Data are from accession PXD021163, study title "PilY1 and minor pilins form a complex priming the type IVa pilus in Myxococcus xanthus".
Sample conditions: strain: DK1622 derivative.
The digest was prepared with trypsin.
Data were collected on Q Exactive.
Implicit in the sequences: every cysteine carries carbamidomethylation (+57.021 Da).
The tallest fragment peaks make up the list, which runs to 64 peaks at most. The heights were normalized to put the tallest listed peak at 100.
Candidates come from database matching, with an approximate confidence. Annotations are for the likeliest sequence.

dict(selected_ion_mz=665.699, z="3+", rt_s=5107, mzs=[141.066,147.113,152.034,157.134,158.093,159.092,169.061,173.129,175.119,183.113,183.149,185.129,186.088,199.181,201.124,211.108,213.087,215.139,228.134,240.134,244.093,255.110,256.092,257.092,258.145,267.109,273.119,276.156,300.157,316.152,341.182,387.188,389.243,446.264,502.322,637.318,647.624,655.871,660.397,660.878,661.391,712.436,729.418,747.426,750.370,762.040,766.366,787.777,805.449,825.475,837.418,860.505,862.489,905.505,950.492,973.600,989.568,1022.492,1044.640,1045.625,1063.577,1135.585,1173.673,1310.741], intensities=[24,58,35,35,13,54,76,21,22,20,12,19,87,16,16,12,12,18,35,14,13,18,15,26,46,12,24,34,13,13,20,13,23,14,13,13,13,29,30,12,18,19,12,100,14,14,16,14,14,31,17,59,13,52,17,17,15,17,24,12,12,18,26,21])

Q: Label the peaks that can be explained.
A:
147.11  y1
276.16  y2
389.24  y3
502.32  y4
660.40  y6
747.43  y7
860.51  y8
973.60  y9
1044.64  y10
1173.67  y11
1310.74  y12
655.87  y12^2+
805.45  y15^2+
905.51  y17^2+
186.09  b2
273.12  b3
1022.49  b10
1135.59  b11
258.15  y2-18
729.42  y7-18
169.06  b2-17
255.11  b3-18
256.09  b3-17
158.09  a2
157.13  internal AL-28
173.13  internal SL-28
183.11  internal SL-18
185.13  internal AL
201.12  internal SL
215.14  internal TL
267.11  internal HE
300.16  internal LDA
316.15  internal SLD
387.19  internal SLDA

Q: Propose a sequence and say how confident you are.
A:
* GQSLDALHEALISGTLLEK | near certain